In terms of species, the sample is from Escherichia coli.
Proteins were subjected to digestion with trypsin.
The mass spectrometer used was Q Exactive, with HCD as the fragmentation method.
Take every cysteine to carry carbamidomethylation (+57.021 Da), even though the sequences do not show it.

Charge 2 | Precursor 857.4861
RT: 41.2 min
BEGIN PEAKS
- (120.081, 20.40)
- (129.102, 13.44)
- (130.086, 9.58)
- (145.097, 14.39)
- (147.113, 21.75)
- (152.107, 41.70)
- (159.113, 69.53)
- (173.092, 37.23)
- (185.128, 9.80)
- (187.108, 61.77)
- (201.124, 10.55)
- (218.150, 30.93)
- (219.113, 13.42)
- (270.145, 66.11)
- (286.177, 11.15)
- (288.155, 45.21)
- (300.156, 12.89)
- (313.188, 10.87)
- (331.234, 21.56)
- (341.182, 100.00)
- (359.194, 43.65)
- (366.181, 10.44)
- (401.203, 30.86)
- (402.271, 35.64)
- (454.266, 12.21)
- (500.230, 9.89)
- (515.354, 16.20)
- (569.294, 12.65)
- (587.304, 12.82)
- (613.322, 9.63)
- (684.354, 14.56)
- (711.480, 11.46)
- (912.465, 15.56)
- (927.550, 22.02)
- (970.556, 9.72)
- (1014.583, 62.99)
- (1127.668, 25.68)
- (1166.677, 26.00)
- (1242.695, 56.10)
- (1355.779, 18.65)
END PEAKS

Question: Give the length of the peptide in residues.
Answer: 16 residues in total.

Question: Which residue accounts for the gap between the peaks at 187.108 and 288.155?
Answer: The peaks are 101.047 apart, matching threonine (T) with residue mass 101.048.

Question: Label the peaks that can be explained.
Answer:
341.182	b4-H2O
159.113	a2
270.145	b3-H2O
1014.583	y9
187.108	b2
1242.695	y11
288.155	b3
359.194	b4
173.092	int. TA
402.271	y4
218.150	y2
401.203	int. TAID
1127.668	y10
927.550	y8
147.113	y1
331.234	y3
1355.779	y12
515.354	y5
145.097	int. TA-CO
129.102	y1-H2O
300.156	int. AID
587.304	b6
569.294	b6-H2O
454.266	b5-H2O
711.480	y6
286.177	int. TAI
201.124	y2-NH3
185.128	int. AI
130.086	y1-NH3

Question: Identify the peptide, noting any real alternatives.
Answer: SVTAIDISSEK(+68.03)LALAK
Confidence: 0.99

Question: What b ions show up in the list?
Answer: b2, b3, b4 and b6.

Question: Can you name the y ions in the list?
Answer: y1, y2, y3, y4, y5, y6, y8, y9, y10, y11 and y12.

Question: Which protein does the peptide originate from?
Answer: Galactitol 1-phosphate 5-dehydrogenase (gatD, P0A9S4), residues 187 to 202.